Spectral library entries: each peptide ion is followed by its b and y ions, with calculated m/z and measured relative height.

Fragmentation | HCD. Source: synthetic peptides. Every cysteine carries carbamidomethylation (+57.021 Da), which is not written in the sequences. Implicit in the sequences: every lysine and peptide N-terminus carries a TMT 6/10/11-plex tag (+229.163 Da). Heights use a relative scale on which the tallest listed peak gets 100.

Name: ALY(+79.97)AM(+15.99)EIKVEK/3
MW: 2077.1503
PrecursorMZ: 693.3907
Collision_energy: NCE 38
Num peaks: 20
301.207 100 b1
376.276 74 y1
414.291 43 b2
481.326 47 y4 2+
505.318 49 y2
537.868 81 y5 2+
602.389 32 y6 2+
604.387 59 y3
657.321 23 b3
675.907 4 y7 2+
711.426 5 y8 2+
728.358 25 b4
737.893 7 b8 2+
787.427 8 b9 2+
832.940 3 y9 2+
851.948 11 b10 2+
875.394 4 b5
1004.436 7 b6
1203.771 4 y6
1702.889 4 b10

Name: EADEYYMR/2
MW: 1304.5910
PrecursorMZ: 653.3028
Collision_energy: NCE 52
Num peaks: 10
175.119 79 y1
306.159 12 y2
359.213 38 b1
430.250 15 b2
469.223 4 y3
545.277 100 b3
632.286 6 y4
674.319 33 b4
761.329 5 y5
837.383 2 b5

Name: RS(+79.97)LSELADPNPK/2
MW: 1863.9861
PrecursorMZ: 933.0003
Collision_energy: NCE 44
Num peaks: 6
376.276 32 y1
386.271 27 b1
473.328 100 y2
587.371 7 y3
684.424 25 y4
1312.731 1 y10

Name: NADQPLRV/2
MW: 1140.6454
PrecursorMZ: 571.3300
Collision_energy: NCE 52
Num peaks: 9
118.086 2 y1
274.187 6 y2
344.213 34 b1
415.250 29 b2
484.324 7 y4
530.277 100 b3
612.383 11 y5
658.336 31 b4
755.389 2 b5

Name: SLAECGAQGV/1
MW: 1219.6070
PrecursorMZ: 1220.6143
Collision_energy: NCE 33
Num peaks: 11
303.166 4 y3
317.202 44 b1
430.286 64 b2
501.323 77 b3
591.255 5 y6
630.366 100 b4
790.397 49 b5
847.418 71 b6
918.455 83 b7
1046.514 60 b8
1103.535 21 b9

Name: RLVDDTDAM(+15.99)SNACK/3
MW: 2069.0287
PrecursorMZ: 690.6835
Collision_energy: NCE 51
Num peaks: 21
193.639 26 b1 2+
250.181 10 b2 2+
299.716 7 b3 2+
357.229 80 b4 2+
376.276 62 y1
386.271 33 b1
414.742 100 b5 2+
465.266 10 b6 2+
499.355 7 b2
522.780 91 b7 2+
536.306 45 y2
558.298 7 b8 2+
598.424 9 b3
607.344 22 y3
713.451 33 b4
721.386 10 y4
732.354 2 b11 2+
808.418 7 y5
828.478 32 b5
929.525 4 b6
1044.552 36 b7

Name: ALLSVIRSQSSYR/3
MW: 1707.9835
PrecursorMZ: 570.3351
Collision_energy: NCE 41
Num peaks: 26
175.119 60 y1
301.207 29 b1
338.182 8 y2
414.291 60 b2
425.214 9 y3
442.223 3 y7 2+
491.834 9 b7 2+
498.765 3 y8 2+
512.246 22 y4
527.375 53 b3
535.350 5 b8 2+
548.299 2 y9 2+
591.815 6 y10 2+
599.379 9 b9 2+
614.407 100 b4
640.305 16 y5
642.896 14 b10 2+
648.357 12 y11 2+
686.411 20 b11 2+
704.899 17 y12 2+
713.476 40 b5
727.337 71 y6
767.943 18 b12 2+
826.560 13 b6
883.438 2 y7
1182.623 3 y10

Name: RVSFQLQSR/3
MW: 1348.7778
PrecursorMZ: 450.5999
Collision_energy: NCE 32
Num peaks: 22
175.119 45 y1
193.639 22 b1 2+
243.174 6 b2 2+
252.150 6 y4 2+
262.151 24 y2
286.690 14 b3 2+
360.224 14 b4 2+
386.271 4 b1
390.210 63 y3
424.253 88 b5 2+
480.795 49 b6 2+
503.294 100 y4
544.824 69 b7 2+
572.372 2 b3
588.340 35 b8 2+
631.352 47 y5
719.440 10 b4
778.421 18 y6
847.499 14 b5
865.453 16 y7
960.583 8 b6
964.521 8 y8

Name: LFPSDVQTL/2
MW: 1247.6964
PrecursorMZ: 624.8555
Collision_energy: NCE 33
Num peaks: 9
132.102 7 y1
233.150 29 y2
343.254 7 b1
361.208 3 y3
490.323 31 b2
674.407 5 b4
789.434 100 b5
888.503 41 b6
1016.561 23 b7

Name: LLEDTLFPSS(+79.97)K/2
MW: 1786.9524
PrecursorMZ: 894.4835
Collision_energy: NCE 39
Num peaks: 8
343.254 100 b1
376.276 42 y1
456.338 29 b2
585.381 26 b3
700.408 92 b4
801.456 60 b5
914.540 66 b6
1061.608 46 b7

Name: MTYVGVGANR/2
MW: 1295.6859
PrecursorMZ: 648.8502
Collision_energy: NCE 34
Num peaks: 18
175.119 100 y1
289.162 3 y2
361.211 61 b1
417.220 13 y4
418.225 6 y8 2+
462.258 40 b2
516.289 8 y5
573.310 49 y6
625.322 56 b3
672.379 25 y7
724.390 53 b4
781.412 61 b5
835.442 29 y8
880.480 35 b6
936.490 66 y9
937.501 49 b7
1008.539 20 b8
1122.582 25 b9

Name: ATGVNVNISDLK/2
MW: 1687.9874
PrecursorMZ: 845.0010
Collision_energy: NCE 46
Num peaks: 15
301.207 76 b1
376.276 52 y1
402.255 46 b2
459.276 100 b3
489.360 66 y2
558.345 51 b4
604.387 11 y3
672.388 87 b5
691.419 19 y4
771.456 21 b6
804.503 5 y5
885.499 26 b7
918.546 8 y6
998.583 4 b8
1200.642 3 b10

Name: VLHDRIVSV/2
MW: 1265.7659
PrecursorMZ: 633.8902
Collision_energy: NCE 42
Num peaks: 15
118.086 7 y1
205.118 27 y2
329.239 100 b1
347.708 33 b4 2+
425.758 100 b5 2+
442.323 87 b2
482.301 30 b6 2+
531.835 23 b7 2+
573.372 93 y5
575.351 17 b8 2+
579.382 30 b3
688.399 20 y6
694.409 63 b4
825.458 33 y7
938.542 53 y8

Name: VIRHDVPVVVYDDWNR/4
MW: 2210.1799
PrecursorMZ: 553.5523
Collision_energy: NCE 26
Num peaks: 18
175.119 1 y1
289.162 2 y2
349.548 2 b7 3+
382.571 1 b8 3+
425.758 3 b5 2+
434.683 7 y6 2+
475.241 6 y3
475.293 10 b6 2+
484.217 2 y7 2+
523.819 3 b7 2+
573.353 59 b8 2+
590.268 13 y4
622.887 100 b9 2+
672.422 41 b10 2+
705.295 25 y5
753.953 1 b11 2+
868.358 22 y6
967.427 5 y7